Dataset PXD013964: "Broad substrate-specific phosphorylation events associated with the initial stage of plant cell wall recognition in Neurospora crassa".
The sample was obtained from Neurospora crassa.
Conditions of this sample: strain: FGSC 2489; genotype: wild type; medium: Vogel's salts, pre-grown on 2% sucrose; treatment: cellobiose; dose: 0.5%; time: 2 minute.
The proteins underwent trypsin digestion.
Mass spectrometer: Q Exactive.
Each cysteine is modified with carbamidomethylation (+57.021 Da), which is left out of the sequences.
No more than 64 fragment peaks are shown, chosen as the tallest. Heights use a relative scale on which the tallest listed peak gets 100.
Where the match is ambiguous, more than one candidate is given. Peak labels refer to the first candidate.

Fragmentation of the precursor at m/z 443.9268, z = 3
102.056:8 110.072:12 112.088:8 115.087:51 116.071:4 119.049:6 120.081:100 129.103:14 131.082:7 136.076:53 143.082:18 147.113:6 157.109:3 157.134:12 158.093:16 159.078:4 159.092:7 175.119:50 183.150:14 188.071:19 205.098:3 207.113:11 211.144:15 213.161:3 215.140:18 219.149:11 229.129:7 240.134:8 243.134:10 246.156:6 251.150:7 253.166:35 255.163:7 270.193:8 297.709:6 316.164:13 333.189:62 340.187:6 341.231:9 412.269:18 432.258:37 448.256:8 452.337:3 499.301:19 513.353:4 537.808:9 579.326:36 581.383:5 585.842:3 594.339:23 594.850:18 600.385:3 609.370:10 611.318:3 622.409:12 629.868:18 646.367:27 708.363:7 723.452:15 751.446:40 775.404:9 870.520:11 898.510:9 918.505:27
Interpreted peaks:
- immonium F, 120.08
- y3, 333.19
- a2, 115.09
- y1, 175.12
- b7, 751.45
- y4, 432.26
- y5, 579.33
- y8, 918.51
- b9^2, 499.30
- y11^2, 629.87
- b2, 143.08
- b4, 412.27
- int LQ(deam)-CO, 215.14
- y1-NH3, 158.09
- int PL, 211.14
- a7, 723.45
- int PL-CO, 183.15
- y3-NH3, 316.16
- b6, 622.41
- a8, 870.52
- int LQ(deam), 243.13
- int ALR, 341.23
- y9^2, 537.81
- b8, 898.51
- int LR, 270.19
- immonium R-NH3, 112.09
- b5^2, 255.16
- y6, 708.36
- y2-NH3, 229.13
- int SA-CO, 131.08
- int PLQ(deam), 340.19
- y2, 246.16
- int SA, 159.08
- y1-H2O, 157.11
- y10-NH3^2, 585.84
ID: AALRPLQ(deam)FVSAR [secure, 99%]
Monoisotopic mass: 1328.7565 Da | Source protein: Small ribosomal subunit protein eS7 (crp-15, O43105) | Order not shown by the fragments: none